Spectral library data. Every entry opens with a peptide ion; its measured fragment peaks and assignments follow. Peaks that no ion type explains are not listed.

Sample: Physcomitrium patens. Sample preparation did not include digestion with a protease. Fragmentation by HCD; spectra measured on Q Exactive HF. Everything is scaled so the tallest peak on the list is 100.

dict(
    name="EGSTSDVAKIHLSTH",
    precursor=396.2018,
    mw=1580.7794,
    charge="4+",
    peak_mz=[145.06,156.08,161.09,169.06,171.08,175.07,187.11,189.09,200.14,203.07,215.10,251.15,257.12,297.65,302.13,335.87,344.16,354.20,374.21,403.22,418.24,436.90,439.23,450.28,453.76,457.24,503.30,560.81,594.30,604.33,707.38,835.48,906.52],
    height=[8,82,38,37,26,9,16,24,22,16,9,12,20,21,13,18,51,16,9,28,37,11,8,13,100,46,45,48,54,42,36,15,15],
    assignment=["int. GS","y1","int. ST-CO","b2-H2O","int. ST-H2O","int. SD-CO","int. DV-CO","int. ST","int. AK","int. SD","int. DV","int. IH","y2","y5^2","int. SDV","y9^3","y3","y6^2","y10^3","y11^3","y7^2","y12^3","y4-H2O","int. AKIH","y8^2","y4","y9^2","y10^2","y5","y11^2","y6","y7","y8"]
)
Certainty: very high, 99%

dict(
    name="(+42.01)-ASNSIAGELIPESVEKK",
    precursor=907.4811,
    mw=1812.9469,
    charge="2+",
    peak_mz=[201.09,201.12,202.08,271.10,275.21,289.11,297.12,315.13,371.19,374.17,384.15,402.16,404.25,487.25,497.24,503.32,515.25,542.25,568.27,586.28,590.35,643.31,670.34,706.90,750.42,772.35,798.43,807.44,816.45,850.96,885.44,898.48,898.97,929.53,998.51,1042.62,1171.65,1228.68,1281.71,1299.72,1412.80,1499.83],
    height=[3,4,4,4,3,5,5,8,4,4,49,38,3,3,44,3,24,7,3,22,7,7,8,3,4,16,4,3,100,6,10,4,8,24,4,20,11,60,3,70,11,5],
    assignment=["b2","int. SI","int. SN","int. SNS-H2O","y2","int. SNS","b3-H2O","b3","int. IAGE","a4","b4-H2O","b4","y3","a5","b5-H2O","y4","b5","int. PESVE","b6-H2O","b6","y5","b7","int. PESVEK","y13^2","y14^2","b8","y7-H2O","y15^2","y7","y16^2","b9","p-H2O^2","p-NH3^2","y8","b10","y9","y10","y11","y12-H2O","y12","y13","y14"]
)
Certainty: very high, 99%